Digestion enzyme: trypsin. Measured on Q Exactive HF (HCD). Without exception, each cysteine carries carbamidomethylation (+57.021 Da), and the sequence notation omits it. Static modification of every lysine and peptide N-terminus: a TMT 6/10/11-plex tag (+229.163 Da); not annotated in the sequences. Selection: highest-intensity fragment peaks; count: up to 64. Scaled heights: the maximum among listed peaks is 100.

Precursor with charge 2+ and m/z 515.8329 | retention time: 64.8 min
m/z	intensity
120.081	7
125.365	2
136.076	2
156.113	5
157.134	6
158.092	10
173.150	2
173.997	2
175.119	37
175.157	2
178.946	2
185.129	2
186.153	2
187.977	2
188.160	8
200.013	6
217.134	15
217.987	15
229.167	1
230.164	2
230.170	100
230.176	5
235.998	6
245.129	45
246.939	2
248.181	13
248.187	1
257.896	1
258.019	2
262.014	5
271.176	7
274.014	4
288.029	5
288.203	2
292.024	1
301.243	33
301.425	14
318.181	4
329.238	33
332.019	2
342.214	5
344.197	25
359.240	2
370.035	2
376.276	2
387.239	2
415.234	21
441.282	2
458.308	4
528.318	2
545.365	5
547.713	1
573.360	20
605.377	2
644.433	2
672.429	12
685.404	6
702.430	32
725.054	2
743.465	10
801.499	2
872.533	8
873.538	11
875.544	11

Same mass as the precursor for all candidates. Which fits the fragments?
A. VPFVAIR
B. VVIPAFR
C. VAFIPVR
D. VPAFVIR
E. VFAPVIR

Which one? A, VPFVAIR. Series b and y, matched ions: 10 for A, 3 for B, 3 for C, 6 for D and 5 for E.

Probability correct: 99%
Peaks accounted for: 120.081 (imm F), 158.092 (y1-NH3+), 175.119 (y1+), 230.170 (whole tag), 271.176 (y2-NH3+), 288.203 (y2+), 301.243 (a1+), 318.181 (FVA internal), 329.238 (b1+), 342.214 (y3-NH3+), 344.197 (PFV internal), 359.240 (y3+), 415.234 (PFVA internal), 441.282 (y4-NH3+), 458.308 (y4+), 528.318 (PFVAI internal), 545.365 (a3+), 573.360 (b3+), 605.377 (y5+), 644.433 (a4+), 672.429 (b4+), 685.404 (y6-NH3+), 702.430 (y6+), 743.465 (b5+)